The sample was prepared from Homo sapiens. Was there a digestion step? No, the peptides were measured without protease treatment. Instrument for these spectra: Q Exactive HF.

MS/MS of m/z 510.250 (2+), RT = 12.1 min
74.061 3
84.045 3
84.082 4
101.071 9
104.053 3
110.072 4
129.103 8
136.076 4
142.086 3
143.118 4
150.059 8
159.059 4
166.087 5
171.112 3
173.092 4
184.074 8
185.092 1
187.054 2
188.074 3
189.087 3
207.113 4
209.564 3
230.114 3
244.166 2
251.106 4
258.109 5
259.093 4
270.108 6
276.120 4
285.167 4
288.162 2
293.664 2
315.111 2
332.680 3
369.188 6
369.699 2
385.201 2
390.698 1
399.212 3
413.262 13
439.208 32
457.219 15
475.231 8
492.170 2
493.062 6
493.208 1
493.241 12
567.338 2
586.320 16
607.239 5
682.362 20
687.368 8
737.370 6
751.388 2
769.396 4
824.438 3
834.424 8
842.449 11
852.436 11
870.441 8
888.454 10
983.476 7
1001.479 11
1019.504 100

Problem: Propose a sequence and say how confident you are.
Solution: RQKPGDSTM 0.99

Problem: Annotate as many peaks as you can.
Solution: 150.059: y1 +M, 251.106: y2 +T, 607.239: y6, 285.167: b2 +RQ, 413.262: b3 +K, 567.338: b5 +PG, 682.362: b6 +D, 769.396: b7 +S, 385.201: b7^2, 870.441: b8 +T, 332.680: b6-H2O^2, 751.388: b7-H2O, 852.436: b8-H2O, 842.449: a8, 74.061: imm(T), 84.045: imm(Q-NH3), 84.082: imm(K-NH3), 101.071: imm(Q), 104.053: imm(M)

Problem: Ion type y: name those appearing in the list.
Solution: y1, y2 and y6.

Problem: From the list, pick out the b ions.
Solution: b2, b3, b5, b6, b7 and b8.

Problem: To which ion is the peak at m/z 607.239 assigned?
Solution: The peak at m/z 607.239 comes from y6, that is, the last 6 residues (PGDSTM), charge 1+.